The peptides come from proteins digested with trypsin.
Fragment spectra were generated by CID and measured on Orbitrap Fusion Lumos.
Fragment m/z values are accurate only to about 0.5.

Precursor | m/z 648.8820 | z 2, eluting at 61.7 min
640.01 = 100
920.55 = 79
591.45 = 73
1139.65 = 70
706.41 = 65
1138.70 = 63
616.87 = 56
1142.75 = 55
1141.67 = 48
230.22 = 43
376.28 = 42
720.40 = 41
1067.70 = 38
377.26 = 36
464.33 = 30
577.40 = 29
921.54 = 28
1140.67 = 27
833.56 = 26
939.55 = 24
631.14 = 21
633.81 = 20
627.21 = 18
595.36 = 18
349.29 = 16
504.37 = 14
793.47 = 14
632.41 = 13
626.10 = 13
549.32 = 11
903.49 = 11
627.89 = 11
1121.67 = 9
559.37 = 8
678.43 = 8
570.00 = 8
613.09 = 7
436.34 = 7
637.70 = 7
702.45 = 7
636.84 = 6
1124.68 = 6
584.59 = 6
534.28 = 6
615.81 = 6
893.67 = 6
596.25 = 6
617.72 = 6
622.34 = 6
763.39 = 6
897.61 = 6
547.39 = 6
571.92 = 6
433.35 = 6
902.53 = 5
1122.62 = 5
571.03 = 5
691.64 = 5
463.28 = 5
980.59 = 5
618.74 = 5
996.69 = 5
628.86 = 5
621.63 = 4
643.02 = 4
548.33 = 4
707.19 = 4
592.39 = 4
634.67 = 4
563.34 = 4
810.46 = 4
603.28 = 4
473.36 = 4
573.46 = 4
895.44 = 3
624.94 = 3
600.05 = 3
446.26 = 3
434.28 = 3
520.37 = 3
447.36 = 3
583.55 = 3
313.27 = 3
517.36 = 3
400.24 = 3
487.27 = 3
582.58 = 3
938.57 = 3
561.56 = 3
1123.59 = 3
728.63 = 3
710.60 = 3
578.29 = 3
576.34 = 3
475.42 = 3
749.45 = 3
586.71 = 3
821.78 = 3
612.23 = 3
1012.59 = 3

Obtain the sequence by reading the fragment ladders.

The precursor m/z of 648.8820 at charge 2+ translates to a neutral mass of 1295.749 Da.

The y-ion series, read from the C-terminus, with a start of 19.018 (water plus a proton):
y1 376.28: +357.26 = K(+229.16)
y2 504.37: +128.09 = Q
y3 591.45: +87.08 = S
y4 720.40: +128.95 = E
y5 833.56: +113.16 = L/I
y6 920.55: +86.99 = S
From the end of the y ladder to the whole peptide (MH+): 376.21 = F with the terminal +229.16

With a proton (1.007) as the starting point, the b ladder from the N-terminus reads:
b2 464.33: +463.32 = a gap that could be A + Y, or F + S, or H + P, or M(+15.99) + S, after taking off the terminal +229.16
b3 577.40: +113.07 = L/I
b4 706.41: +129.01 = E
b5 793.47: +87.06 = S
b6 921.54: +128.07 = Q
From the final b ion to the full peptide (MH+, water subtracted): 357.21 = K(+229.16)

The matched peptide is [TMT6plex]-FSLESQK[TMT6plex], calculated mass 1295.749 Da. The ladders do not distinguish L from I.

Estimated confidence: 99%
Identified fragments: 376.28 y1 | 504.37 y2 | 591.45 y3 | 720.40 y4 | 833.56 y5 | 920.55 y6 | 464.33 b2 | 577.40 b3 | 706.41 b4 | 793.47 b5 | 921.54 b6 | 573.46 y3-H2O | 702.45 y4-H2O | 902.53 y6-H2O | 446.26 b2-H2O | 559.37 b3-H2O | 349.29 a1 | 436.34 a2 | 549.32 a3 | 678.43 a4 | 903.49 b6-H2O or y6-NH3 | 640.01 precursor-H2O²⁺ | 578.29 b3 isotope | 592.39 y3 isotope